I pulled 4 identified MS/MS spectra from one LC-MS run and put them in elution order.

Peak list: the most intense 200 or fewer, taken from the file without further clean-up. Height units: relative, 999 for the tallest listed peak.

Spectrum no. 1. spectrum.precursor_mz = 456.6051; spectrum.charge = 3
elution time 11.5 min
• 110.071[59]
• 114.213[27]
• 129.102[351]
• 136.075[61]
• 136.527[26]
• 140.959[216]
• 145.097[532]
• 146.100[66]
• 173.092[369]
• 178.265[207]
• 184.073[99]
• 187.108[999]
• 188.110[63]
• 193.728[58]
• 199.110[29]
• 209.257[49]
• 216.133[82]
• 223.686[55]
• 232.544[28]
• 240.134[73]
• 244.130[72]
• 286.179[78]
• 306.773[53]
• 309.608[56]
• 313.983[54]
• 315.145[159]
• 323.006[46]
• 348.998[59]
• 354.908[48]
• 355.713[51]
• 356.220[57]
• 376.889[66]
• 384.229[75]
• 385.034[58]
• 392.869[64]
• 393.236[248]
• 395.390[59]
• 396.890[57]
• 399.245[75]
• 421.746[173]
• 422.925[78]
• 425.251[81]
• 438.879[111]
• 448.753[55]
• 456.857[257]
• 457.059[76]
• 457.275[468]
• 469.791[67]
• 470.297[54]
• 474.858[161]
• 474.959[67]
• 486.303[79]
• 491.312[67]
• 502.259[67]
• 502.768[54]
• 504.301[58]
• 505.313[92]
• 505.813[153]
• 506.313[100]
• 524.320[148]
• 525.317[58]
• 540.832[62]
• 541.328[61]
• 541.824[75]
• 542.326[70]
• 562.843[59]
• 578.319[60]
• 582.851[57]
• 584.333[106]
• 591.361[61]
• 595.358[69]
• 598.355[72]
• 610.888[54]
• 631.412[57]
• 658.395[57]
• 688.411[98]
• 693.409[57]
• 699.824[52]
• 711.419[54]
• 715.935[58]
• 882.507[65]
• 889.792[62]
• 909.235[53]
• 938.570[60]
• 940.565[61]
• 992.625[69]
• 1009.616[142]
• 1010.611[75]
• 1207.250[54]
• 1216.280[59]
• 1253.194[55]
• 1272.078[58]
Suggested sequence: TAASKKAPAQKVPA
Posterior probability: 90%
Next best: none in contention
Annotated peaks: y(2) at 187.108, y(3) at 286.179, y(7)²⁺ at 355.713, y(11)²⁺ at 562.843, y(12)²⁺ at 598.355, y(12)³⁺ at 399.245, y(13)³⁺ at 422.925, b(2) at 173.092, b(3) at 244.130, b(7) at 658.395, b(11)²⁺ at 541.824, b(12)²⁺ at 591.361, b(12)-NH3²⁺ at 582.851, a(2) at 145.097, a(3) at 216.133, int. APA at 240.134, int. PAQK at 425.251, int. PAQKV at 524.320, a(2)+i at 146.100, y(2)+i at 188.110, b(11)²⁺+i at 542.326

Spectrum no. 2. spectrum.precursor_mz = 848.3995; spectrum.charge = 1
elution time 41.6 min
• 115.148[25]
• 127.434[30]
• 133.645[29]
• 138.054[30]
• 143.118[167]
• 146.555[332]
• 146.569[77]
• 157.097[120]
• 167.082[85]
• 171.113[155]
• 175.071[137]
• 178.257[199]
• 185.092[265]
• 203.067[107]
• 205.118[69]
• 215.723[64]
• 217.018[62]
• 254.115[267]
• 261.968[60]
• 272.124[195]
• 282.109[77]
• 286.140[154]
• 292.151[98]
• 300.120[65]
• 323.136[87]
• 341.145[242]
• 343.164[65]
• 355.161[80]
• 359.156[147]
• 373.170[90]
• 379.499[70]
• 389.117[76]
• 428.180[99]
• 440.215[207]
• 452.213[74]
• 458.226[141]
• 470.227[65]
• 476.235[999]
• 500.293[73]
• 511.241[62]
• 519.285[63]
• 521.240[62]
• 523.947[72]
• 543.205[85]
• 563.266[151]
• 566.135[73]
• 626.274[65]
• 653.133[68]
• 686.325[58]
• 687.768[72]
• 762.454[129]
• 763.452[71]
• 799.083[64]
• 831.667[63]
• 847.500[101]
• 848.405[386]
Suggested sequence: GIDSPSSSV
Posterior probability: 99%
Next best: none in contention
Annotated peaks: y(2) at 205.118, y(3) at 292.151, y(5) at 476.235, y(6) at 563.266, b(2) at 171.113, b(3) at 286.140, b(4) at 373.170, b(5) at 470.227, y(5)-H2O at 458.226, b(4)-H2O at 355.161, b(5)-H2O at 452.213, b(7)-H2O at 626.274, a(2) at 143.118, p at 848.405, int. SPS-H2O at 254.115, int. SPS at 272.124, int. DSP-H2O at 282.109, int. DSP at 300.120, int. SPSS at 359.156

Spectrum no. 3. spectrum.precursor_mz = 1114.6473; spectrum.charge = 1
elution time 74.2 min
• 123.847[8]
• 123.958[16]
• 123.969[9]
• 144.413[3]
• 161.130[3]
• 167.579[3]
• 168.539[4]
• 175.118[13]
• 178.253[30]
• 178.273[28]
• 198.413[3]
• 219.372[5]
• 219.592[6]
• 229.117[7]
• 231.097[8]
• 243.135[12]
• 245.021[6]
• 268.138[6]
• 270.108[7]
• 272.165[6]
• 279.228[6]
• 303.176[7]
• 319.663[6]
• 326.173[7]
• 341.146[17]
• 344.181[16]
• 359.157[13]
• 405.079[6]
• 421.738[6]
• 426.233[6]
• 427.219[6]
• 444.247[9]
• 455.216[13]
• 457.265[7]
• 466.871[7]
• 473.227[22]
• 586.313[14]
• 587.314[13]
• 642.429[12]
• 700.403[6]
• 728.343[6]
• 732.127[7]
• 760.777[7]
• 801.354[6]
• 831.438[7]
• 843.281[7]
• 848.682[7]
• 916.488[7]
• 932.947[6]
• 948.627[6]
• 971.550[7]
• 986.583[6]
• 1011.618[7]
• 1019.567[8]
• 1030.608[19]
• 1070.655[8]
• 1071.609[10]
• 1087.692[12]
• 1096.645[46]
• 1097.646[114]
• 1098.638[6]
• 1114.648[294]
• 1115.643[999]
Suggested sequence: EITELILQR
Posterior probability: 99%
Next best: none in contention
Annotated peaks: y(1) at 175.118, y(2) at 303.176, y(5) at 642.429, b(2) at 243.135, b(3) at 344.181, b(4) at 473.227, b(5) at 586.313, b(4)-H2O at 455.216, p-H2O at 1096.645, p at 1114.648, int. ITEL at 457.265

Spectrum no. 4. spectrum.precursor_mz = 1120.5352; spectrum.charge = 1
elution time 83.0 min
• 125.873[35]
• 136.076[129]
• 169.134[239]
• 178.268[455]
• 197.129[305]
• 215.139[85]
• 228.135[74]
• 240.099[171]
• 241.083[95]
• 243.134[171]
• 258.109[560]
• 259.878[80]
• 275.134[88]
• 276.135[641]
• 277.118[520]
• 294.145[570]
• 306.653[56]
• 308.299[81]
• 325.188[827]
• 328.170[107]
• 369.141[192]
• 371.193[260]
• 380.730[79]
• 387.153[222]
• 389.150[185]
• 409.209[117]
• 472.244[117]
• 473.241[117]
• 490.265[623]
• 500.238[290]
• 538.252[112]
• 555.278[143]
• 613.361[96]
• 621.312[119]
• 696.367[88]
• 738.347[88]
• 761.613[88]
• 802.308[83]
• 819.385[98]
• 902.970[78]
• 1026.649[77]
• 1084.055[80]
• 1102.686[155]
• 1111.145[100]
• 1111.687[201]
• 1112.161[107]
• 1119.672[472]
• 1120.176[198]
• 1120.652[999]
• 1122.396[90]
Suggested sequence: LEQEMPVQF
Posterior probability: 99%
Next best: none in contention
Annotated peaks: y(2) at 294.145, y(4) at 490.265, y(5) at 621.312, b(2) at 243.134, b(3) at 371.193, b(4) at 500.238, y(2)-H2O at 276.135, y(4)-NH3 at 473.241, a(2) at 215.139, a(4) at 472.244, int. PVQ at 325.188, int. MPV at 328.170, int. EQE-H2O at 369.141, int. EQE at 387.153, int. QEM at 389.150

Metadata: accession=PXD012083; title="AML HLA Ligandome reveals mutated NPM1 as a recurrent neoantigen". Sample source (organism): Homo sapiens. Experimental condition: clinical group: acute myeloid leukemia; extract: HLA-bound peptides (immunoprecipitation). Which protease was used? None; the peptides were measured undigested. Precursors were fragmented using HCD.